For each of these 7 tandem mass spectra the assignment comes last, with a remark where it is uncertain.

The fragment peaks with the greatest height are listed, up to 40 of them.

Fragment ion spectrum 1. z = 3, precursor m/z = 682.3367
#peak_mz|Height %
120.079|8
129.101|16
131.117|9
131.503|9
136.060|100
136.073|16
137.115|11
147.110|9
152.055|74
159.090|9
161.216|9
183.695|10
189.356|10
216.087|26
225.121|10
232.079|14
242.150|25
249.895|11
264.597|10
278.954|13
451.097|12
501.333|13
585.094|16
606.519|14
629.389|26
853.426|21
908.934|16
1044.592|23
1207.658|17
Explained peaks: nothing assigned
Candidate: not identified

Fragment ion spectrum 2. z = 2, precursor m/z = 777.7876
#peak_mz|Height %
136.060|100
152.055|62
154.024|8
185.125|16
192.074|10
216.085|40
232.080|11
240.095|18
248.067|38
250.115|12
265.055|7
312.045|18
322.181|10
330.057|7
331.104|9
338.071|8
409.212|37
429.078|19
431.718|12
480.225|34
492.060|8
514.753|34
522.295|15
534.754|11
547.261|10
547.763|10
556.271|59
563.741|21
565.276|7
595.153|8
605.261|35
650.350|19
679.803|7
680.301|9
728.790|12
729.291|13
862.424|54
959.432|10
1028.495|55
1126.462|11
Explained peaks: y1 = 185.125, y2 = 322.181, y3 = 409.212, y4 = 522.295, y5 = 650.350, y7 = 862.424, y7(2+) = 431.718, y9(2+) = 563.741, b2 = 248.067, b3 = 429.078, y9-H3PO4 = 1028.495, y9-H3PO4(2+) = 514.753, y10-H3PO4(2+) = 605.261, b3-H3PO4 = 331.104, b5-H3PO4 = 595.153, p-H3PO4(2+) = 728.790, int PS(+79.97) = 265.055, p-H3PO4(2+) M+1 = 729.291
Candidate: SC(+57.02)T(+79.97)PS(+79.97)PDQISHR(+10.01) - 0.95
Mods: carbamidomethylation on C2, phosphorylation on T3, phosphorylation on S5 and a heavy SILAC label on R12
Bonds covered: 8 of 11

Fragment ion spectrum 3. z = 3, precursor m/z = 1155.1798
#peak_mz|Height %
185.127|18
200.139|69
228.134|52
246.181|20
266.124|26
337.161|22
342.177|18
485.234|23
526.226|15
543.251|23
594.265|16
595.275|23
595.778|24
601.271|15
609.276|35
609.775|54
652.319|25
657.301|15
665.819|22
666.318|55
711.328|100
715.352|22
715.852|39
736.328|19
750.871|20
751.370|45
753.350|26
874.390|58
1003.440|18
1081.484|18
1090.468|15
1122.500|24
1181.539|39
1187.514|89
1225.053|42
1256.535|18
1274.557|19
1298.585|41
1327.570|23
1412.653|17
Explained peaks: y1 = 185.127, y4 = 485.234, y6 = 711.328, y7 = 874.390, y8 = 1003.440, y9 = 1090.468, y10 = 1187.514, y10(2+) = 594.265, b2 = 228.134, b3 = 342.177, b5 = 543.251, b6 = 657.301, y11-H3PO4 = 1256.535, y12-H3PO4 = 1327.570, y21-H3PO4(2+) = 1181.539, y22-H3PO4(2+) = 1225.053, y23-H3PO4(2+) = 1298.585, b5-NH3 = 526.226, b7-NH3 = 753.350, a2 = 200.139
Candidate: NLNNSNLFSPVNR(+10.01)DSENLAS(+79.97)PSEYPENGER(+10.01) - 0.90; else NLNNSNLFSPVNR(+10.01)DS(+79.97)ENLASPSEYPENGER(+10.01) - 0.05
The peaks do not settle the modification site.
Mods: a heavy SILAC label on R13, phosphorylation on S20 and a heavy SILAC label on R30
Bonds covered: 11 of 29

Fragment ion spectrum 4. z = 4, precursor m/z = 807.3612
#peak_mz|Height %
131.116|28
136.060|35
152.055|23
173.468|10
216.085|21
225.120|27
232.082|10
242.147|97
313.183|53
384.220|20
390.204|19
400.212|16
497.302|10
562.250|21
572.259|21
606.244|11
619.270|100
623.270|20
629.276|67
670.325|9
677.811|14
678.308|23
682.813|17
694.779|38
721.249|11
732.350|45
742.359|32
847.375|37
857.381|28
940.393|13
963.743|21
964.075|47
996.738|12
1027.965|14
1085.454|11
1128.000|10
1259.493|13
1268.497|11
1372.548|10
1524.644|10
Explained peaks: nothing assigned
Candidate: no peptide assigned

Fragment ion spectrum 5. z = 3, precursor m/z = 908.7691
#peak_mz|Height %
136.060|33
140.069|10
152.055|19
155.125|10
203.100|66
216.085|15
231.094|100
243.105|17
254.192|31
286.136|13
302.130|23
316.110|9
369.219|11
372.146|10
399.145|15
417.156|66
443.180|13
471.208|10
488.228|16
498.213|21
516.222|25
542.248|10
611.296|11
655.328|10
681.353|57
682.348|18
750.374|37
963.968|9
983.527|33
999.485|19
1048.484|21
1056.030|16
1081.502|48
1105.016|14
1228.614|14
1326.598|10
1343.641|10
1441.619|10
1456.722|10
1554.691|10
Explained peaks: y1 = 155.125, y2 = 254.192, y3 = 369.219, y6 = 681.353, y9 = 1081.502, y12 = 1326.598, y13 = 1441.619, y14 = 1554.691, y19(2+) = 1048.484, y20(2+) = 1105.016, b2 = 231.094, b3 = 302.130, b4 = 417.156, b5 = 516.222, y7-H3PO4 = 750.374, y9-H3PO4 = 983.527, y12-H3PO4 = 1228.614, y13-H3PO4 = 1343.641, y14-H3PO4 = 1456.722, y18-H3PO4(2+) = 963.968, y19-H3PO4(2+) = 999.485, y20-H3PO4(2+) = 1056.030, b4-H2O = 399.145, b5-H2O = 498.213, b6-H2O = 611.296, a2 = 203.100, a5 = 488.228, int NQ = 243.105, int ADV = 286.136, int EAD = 316.110, int ENQ = 372.146, int AENQ = 443.180, int ENQV = 471.208, y6 M+1 = 682.348
Candidate: TEADVLAENQVLDSSAPK(+8.01)S(+79.97)PSQDVK(+8.01) - 0.98
Mods: a heavy SILAC label on K18, phosphorylation on S19 and a heavy SILAC label on K25
Bonds covered: 13 of 24

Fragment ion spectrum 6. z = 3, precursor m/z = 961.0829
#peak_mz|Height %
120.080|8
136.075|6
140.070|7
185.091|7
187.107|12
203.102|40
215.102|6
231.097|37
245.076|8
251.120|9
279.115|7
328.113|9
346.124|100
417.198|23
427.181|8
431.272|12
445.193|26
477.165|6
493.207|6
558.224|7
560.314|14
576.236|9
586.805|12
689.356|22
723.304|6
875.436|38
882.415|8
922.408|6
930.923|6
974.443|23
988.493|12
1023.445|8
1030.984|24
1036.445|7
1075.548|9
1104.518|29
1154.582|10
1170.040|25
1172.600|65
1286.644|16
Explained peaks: y3 = 431.272, y4 = 560.314, y5 = 689.356, y6 = 875.436, y8 = 1075.548, y9 = 1172.600, y9(2+) = 586.805, y10 = 1286.644, y14(2+) = 922.408, y16(2+) = 1023.445, b2 = 231.097, b3 = 346.124, b4 = 445.193, b5 = 576.236, b6 = 723.304, y9-H2O = 1154.582, y15-H3PO4(2+) = 930.923, y16-H3PO4(2+) = 974.443, y17-H3PO4(2+) = 1030.984, y18-H3PO4(2+) = 1104.518, y19-H3PO4(2+) = 1170.040, b3-H2O = 328.113, b4-H2O = 427.181, b5-H2O = 558.224, a2 = 203.102, a4 = 417.198, int PS = 185.091, int DV-CO = 187.107, int DV = 215.102, int ED = 245.076, int MF-CO = 251.120, int MF = 279.115, int DVMF = 493.207, imm. F = 120.080
Candidate: TEDVMFISDNES(+79.97)FNPSLWEEQRK - 0.65; else TEDVMFIS(+79.97)DNESFNPSLWEEQRK - 0.30
The peaks do not settle the modification site.

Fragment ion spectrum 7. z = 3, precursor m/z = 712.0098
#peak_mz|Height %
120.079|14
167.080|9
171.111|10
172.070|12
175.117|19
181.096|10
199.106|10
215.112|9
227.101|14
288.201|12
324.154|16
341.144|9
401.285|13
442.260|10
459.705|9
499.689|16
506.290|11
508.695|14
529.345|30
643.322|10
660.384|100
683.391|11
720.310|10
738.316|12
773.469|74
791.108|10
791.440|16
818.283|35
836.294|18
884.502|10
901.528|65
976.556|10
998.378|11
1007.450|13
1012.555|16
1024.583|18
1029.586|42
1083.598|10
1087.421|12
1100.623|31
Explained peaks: y1 = 175.117, y2 = 288.201, y3 = 401.285, y4 = 529.345, y5 = 660.384, y6 = 773.469, y7 = 901.528, y8 = 1029.586, y9 = 1100.623, b7 = 836.294, y7-NH3 = 884.502, y8-NH3 = 1012.555, y9-NH3 = 1083.598, b7-H3PO4 = 738.316, b7-H2O = 818.283, b9-H2O(2+) = 508.695, b10-H3PO4 = 1007.450, b10-H2O = 1087.421, int PT-CO = 171.111, int PT-H2O = 181.096, int PT = 199.106
Candidate: EGS(+79.97)PRDNPTAQQIMQLLR - 0.99
Mods: phosphorylation on S3
Bonds covered: 10 of 17

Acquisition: Organism: Homo sapiens. For these measurements the instrument was Orbitrap Fusion.